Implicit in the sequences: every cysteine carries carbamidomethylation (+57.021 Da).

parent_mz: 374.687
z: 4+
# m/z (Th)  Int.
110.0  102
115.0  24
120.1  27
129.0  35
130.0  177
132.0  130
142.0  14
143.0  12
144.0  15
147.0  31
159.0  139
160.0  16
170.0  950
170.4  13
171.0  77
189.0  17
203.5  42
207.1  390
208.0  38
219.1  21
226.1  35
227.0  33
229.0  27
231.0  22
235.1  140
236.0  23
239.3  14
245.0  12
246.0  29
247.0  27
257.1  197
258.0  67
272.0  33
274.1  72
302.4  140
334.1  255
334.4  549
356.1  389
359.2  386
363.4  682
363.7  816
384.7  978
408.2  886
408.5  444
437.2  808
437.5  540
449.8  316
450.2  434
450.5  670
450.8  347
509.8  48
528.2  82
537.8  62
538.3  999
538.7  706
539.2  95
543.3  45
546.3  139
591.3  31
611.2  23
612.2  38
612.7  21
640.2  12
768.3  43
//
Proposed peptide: WSFGIHPQHMQK
Match confidence: 0.99
PTMs: none
Molecular formula: C69H98N20O16S
Theoretical neutral mass: 1494.7190 Da
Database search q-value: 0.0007
Assigned peaks: 110.0 [imm. H], 120.1 [imm. F], 130.0 [y1-NH3+], 147.0 [y1+], 159.0 [imm. W], 246.0 [a2+], 274.1 [b2+], 384.7 [y6++], 408.5 [y10+++], 437.5 [y11+++], 450.8 [b11+++], 509.8 [y8++], 538.3 [y9++], 543.3 [y4+], 591.3 [b5+], 768.3 [y6+]

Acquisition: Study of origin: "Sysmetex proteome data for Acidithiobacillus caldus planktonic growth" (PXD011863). In terms of species, the sample is from Acidithiobacillus caldus. Part of a biomining project studying planktonic and mineral-attached (biofilm) cells of acidophilic bacteria during chalcopyrite bioleaching, alone or in combinations and inoculation orders. This dataset holds proteomes of planktonic Acidithiobacillus caldus cells. Recorded for this sample: material: planktonic cells. Protease: trypsin. MS instrument: LTQ Orbitrap Elite. Fragment m/z values are accurate only to about 0.5.